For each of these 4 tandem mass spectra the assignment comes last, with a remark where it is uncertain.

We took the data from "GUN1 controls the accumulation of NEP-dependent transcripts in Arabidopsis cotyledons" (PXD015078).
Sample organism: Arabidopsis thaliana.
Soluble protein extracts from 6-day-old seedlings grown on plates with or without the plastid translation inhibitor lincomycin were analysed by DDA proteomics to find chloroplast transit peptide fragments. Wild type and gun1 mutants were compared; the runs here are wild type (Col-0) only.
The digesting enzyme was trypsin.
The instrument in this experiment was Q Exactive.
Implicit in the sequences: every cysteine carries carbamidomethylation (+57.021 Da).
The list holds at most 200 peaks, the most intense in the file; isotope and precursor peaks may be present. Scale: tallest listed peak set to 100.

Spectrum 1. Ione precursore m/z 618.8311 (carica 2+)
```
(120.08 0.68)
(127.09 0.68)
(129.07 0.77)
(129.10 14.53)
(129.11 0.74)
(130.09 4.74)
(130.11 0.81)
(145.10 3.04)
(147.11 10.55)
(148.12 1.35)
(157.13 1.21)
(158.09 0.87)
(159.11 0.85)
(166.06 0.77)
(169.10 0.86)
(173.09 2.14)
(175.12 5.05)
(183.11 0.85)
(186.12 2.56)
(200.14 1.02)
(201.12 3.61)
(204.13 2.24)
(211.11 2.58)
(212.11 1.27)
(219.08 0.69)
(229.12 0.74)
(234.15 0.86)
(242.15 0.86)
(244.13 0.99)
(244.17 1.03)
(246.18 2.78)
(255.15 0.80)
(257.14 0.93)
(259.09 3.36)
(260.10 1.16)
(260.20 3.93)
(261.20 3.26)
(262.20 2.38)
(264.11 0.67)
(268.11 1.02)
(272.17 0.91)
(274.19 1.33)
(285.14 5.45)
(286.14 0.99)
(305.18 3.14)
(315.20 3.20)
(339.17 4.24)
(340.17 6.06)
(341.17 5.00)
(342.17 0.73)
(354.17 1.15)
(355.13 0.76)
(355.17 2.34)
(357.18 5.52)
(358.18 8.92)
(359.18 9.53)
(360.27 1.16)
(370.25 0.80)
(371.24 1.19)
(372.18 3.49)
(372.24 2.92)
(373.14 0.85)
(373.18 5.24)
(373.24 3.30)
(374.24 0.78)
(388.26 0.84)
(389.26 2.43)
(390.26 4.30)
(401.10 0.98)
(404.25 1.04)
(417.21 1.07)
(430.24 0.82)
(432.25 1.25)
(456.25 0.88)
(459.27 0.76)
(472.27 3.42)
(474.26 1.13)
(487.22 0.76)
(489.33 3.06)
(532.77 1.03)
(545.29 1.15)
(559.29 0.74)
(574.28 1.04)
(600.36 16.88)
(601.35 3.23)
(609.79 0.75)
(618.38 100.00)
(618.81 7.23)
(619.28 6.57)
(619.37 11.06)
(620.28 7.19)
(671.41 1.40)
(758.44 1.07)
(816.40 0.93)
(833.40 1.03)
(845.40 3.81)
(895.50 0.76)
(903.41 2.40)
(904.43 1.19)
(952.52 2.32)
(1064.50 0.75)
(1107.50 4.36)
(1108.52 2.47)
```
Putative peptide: no reliable match
Observed mass: 1235.648 Da

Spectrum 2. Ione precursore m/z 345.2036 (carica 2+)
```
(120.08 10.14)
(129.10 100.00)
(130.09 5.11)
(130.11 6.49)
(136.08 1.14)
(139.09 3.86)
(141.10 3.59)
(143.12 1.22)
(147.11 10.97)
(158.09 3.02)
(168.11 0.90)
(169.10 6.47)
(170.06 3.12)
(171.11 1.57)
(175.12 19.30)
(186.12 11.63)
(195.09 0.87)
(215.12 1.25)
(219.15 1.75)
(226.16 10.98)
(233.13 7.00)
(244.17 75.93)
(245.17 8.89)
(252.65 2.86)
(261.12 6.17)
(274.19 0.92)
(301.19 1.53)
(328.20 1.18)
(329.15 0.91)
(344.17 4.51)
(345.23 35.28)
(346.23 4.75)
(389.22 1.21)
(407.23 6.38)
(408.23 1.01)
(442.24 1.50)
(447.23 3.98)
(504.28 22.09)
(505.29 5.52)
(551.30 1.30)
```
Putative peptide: none found
Observed mass: 688.393 Da

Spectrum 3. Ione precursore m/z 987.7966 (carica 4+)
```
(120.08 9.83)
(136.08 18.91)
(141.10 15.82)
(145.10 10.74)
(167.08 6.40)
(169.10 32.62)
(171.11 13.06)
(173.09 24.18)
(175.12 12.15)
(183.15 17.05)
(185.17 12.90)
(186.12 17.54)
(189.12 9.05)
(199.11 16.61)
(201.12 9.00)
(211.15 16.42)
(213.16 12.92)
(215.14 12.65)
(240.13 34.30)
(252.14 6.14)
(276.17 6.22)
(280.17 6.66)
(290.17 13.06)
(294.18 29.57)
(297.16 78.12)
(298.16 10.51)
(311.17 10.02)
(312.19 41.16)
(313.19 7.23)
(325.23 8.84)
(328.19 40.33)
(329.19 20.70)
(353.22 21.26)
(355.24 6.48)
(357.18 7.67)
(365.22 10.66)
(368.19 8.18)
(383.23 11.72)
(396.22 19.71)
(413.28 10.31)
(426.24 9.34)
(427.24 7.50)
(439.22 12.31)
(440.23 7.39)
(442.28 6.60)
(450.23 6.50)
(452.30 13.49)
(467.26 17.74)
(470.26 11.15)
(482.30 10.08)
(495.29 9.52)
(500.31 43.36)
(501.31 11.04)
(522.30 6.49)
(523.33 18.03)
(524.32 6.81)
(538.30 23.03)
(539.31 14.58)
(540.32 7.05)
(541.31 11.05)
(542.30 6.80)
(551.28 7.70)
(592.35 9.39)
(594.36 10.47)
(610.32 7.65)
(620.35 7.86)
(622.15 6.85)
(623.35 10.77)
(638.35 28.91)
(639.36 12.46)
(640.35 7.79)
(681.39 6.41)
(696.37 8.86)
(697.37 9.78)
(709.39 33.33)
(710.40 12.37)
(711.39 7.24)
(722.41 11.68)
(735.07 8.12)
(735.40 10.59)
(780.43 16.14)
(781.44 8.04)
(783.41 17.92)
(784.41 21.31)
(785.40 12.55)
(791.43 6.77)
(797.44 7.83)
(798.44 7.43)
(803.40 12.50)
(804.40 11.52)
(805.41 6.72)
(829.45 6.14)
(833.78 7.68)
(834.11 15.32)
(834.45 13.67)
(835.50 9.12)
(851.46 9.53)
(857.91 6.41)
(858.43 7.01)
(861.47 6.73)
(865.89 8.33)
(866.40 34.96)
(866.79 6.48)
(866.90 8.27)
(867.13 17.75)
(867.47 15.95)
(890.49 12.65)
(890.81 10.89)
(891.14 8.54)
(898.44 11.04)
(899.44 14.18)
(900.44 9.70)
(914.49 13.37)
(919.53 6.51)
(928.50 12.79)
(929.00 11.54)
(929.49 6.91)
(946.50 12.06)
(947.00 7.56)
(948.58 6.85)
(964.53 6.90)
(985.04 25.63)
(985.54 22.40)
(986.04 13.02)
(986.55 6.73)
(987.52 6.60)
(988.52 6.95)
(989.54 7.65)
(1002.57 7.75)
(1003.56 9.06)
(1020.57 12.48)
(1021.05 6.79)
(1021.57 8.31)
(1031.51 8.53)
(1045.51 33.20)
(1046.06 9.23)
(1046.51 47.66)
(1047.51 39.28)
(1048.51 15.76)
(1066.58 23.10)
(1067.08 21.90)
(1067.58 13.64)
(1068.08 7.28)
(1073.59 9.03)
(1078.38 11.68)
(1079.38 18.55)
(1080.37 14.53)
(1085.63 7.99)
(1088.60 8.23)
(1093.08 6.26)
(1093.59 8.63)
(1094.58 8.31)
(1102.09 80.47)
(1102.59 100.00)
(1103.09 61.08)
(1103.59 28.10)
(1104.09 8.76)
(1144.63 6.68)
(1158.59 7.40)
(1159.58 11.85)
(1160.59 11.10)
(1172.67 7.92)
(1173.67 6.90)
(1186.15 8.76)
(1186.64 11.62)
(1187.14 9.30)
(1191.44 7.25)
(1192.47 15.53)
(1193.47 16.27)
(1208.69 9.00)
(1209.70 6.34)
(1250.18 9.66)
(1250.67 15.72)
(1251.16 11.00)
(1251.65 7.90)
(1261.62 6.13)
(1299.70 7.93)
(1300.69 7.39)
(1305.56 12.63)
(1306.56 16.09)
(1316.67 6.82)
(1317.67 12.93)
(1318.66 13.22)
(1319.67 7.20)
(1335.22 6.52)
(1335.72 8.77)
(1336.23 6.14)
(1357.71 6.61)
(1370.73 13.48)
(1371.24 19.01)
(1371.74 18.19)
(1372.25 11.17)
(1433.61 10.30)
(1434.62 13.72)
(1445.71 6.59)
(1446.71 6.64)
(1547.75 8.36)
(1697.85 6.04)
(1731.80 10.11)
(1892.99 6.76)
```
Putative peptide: no confident match
Observed mass: 3947.157 Da

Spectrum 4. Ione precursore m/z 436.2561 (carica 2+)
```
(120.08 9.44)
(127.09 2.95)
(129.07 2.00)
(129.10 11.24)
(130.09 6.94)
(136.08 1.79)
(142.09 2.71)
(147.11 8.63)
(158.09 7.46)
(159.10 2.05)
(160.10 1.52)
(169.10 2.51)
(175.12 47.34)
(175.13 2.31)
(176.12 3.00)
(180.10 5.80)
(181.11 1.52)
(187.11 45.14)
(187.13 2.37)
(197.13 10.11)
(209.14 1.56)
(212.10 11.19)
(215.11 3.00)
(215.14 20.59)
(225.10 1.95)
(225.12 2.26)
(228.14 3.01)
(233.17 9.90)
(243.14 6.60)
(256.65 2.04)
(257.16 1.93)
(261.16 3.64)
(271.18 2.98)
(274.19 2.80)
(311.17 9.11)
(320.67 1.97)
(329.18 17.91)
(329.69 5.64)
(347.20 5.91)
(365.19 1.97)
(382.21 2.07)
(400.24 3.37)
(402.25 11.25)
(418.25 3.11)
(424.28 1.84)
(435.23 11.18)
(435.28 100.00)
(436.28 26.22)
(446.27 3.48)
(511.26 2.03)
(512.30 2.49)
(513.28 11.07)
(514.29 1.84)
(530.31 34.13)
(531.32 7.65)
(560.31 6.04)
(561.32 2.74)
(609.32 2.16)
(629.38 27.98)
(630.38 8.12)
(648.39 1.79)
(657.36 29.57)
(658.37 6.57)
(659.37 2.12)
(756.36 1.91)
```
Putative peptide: ELVQQVR (strong)
PTMs: none
Calculated mass: 870.4923 Da
Precursor mass error: +6.1 ppm
Matched intensity: 33%
Observed mass: 870.498 Da
Annotation:
y1-NH3	158.09
y1	175.12
y1 13C	176.12
a2	215.14
b2-H2O	225.12
int VQ	228.14
b2	243.14
y2-NH3	257.16
y2	274.19
y3	402.25
y4-H2O	512.30
y4-NH3	513.28
y4-NH3 13C	514.29
y4	530.31
y4 13C	531.32
y5	629.38
y5 13C	630.38